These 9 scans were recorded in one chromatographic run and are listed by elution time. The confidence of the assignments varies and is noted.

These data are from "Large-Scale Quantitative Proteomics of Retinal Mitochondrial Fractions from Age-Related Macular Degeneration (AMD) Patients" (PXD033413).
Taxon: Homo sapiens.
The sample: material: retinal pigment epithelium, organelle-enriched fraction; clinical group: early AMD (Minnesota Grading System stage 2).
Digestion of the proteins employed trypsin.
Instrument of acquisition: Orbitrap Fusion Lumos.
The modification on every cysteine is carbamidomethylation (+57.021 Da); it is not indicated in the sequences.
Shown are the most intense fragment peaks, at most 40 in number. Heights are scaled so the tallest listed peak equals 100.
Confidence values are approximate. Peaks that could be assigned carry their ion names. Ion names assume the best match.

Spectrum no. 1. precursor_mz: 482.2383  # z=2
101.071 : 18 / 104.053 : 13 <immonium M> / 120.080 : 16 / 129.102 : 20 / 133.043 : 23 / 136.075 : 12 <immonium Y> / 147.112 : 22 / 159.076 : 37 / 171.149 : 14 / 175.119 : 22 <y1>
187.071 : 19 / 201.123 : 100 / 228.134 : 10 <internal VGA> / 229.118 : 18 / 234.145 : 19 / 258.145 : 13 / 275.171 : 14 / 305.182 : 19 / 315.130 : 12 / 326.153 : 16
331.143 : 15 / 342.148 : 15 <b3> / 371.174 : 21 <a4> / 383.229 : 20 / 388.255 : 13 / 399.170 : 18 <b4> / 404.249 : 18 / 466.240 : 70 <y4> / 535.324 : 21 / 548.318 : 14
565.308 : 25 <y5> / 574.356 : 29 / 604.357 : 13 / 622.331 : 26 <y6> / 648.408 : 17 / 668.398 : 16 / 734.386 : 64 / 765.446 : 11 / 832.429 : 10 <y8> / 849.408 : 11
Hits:
- MN(-17.03)LGVGAYR (prob. 70%)

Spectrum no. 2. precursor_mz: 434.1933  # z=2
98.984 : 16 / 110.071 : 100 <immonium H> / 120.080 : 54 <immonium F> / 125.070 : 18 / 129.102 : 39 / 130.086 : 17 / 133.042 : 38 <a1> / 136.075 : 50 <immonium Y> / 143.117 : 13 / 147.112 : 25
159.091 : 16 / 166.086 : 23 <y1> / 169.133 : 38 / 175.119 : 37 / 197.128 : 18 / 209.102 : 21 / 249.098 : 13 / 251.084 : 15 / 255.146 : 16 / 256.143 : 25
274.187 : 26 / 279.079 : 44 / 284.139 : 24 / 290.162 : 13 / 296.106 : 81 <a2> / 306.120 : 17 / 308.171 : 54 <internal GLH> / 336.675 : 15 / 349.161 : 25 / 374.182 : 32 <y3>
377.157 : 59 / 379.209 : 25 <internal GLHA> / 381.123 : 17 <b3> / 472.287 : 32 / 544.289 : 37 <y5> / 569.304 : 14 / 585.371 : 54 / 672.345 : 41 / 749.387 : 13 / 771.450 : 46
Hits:
- CYGLHAF (prob. 30%)

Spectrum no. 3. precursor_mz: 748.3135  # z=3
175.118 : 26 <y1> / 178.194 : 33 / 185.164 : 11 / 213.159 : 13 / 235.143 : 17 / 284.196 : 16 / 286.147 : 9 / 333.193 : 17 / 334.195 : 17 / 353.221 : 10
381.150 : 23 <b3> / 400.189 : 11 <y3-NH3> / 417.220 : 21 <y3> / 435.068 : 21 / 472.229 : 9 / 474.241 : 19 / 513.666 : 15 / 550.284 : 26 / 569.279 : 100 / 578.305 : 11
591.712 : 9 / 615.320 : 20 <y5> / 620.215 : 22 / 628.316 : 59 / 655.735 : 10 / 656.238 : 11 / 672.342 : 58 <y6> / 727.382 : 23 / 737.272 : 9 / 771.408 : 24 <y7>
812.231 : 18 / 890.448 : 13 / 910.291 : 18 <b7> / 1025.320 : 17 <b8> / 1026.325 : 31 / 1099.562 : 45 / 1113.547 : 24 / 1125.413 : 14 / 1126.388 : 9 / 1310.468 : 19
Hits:
- NEHVDYVDVGGAYVGPTQNR + an iron(III) ion in place of three protons (+52.911 Da) (site open) (prob. 40%)

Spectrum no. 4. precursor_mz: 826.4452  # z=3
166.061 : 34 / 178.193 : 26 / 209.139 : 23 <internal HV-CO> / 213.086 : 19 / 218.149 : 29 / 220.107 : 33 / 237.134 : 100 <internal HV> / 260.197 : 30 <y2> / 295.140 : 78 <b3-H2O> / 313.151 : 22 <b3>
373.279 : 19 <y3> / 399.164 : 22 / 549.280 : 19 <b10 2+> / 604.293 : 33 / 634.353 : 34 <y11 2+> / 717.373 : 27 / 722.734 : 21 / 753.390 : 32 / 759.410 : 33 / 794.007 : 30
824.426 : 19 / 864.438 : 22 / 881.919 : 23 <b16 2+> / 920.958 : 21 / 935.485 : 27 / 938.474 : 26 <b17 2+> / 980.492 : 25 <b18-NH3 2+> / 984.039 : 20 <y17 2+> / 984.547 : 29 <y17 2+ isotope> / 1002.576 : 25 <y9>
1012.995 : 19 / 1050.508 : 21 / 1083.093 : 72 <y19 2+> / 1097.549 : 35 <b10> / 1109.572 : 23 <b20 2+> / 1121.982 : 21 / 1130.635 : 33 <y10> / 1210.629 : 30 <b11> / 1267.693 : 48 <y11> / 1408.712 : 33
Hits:
- PSQPTHVNVHIHQESALTQLLK (prob. 90%)
Molecular formula: C109H177N33O33

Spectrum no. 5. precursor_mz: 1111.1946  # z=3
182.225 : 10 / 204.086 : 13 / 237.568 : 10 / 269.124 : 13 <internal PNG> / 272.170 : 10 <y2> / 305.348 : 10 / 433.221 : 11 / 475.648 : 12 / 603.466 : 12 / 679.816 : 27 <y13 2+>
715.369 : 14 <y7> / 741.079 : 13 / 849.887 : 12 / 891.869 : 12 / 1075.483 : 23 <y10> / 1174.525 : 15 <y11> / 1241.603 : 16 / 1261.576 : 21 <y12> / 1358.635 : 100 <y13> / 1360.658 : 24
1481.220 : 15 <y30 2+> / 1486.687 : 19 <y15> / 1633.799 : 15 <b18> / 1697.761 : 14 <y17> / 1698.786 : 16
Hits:
- GAPGSPTQERPAGGLGEAPNGAPSVCAEEGSLGPR as its M+1 isotope (prob. 50%)
- GAPGSPTQERPAGGLGEAPN(+0.98)GAPSVCAEEGSLGPR (prob. 10%)
Either deamidation, or the instrument picked a heavier isotope.

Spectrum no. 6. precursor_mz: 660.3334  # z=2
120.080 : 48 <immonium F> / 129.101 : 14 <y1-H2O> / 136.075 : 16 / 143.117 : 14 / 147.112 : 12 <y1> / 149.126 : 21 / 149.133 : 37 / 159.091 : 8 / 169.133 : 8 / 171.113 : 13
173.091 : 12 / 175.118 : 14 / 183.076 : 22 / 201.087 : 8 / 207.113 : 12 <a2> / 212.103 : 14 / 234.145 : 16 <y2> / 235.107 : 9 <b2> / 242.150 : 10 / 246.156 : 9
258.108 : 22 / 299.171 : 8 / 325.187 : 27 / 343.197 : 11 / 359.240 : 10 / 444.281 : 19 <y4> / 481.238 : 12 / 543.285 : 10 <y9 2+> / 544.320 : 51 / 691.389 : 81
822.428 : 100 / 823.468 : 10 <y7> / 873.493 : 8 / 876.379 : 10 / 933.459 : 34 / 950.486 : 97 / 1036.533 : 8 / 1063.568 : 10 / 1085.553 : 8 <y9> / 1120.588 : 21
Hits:
- FSFDLHEPLSK (prob. 85%)
Molecular formula: C62H90N14O18

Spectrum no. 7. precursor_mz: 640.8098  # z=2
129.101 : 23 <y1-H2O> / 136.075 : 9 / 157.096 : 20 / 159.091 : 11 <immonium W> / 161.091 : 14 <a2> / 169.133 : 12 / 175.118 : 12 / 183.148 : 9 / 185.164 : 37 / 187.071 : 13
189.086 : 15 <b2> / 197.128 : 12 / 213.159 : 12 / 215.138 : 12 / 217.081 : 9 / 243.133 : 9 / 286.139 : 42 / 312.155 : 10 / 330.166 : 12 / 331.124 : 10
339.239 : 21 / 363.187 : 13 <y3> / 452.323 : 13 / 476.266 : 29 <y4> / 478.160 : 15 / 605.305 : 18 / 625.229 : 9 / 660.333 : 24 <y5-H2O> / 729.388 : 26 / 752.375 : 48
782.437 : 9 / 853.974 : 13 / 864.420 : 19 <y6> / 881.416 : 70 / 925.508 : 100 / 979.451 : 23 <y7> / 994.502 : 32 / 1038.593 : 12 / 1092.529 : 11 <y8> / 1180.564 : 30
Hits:
- TSLDWW(+15.99)ITDK (prob. 40%)
- TSLDW(+15.99)WITDK (prob. 35%)
The site of the modification is ambiguous.

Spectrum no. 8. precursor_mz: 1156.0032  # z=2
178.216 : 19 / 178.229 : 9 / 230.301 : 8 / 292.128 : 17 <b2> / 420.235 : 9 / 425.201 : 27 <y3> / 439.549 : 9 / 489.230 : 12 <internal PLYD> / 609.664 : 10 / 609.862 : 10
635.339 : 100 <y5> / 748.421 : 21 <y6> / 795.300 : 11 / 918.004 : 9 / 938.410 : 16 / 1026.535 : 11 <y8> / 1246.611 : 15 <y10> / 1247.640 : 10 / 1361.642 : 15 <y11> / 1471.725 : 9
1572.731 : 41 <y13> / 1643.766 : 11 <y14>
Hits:
- YQTDCAPNN(+0.98)GYFMIPLYDK (prob. 98%)
Molecular formula: C104H147N23O33S2

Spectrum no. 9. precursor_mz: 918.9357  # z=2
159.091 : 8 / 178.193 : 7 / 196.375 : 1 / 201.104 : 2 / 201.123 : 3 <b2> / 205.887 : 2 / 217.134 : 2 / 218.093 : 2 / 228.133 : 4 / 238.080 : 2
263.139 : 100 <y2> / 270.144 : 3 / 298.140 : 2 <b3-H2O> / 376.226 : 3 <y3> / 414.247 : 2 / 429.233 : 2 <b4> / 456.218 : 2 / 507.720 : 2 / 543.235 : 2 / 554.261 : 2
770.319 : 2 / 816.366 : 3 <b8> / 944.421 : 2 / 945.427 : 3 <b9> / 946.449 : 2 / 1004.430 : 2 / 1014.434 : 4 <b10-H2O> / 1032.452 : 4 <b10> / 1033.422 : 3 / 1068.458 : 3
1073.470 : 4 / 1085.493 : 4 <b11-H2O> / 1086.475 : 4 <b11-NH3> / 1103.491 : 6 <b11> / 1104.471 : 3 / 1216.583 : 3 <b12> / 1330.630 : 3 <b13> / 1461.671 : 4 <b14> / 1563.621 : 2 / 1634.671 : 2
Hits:
- VTDIDNSAESAINMLPF (prob. 99%)
Molecular formula: C79H125N19O29S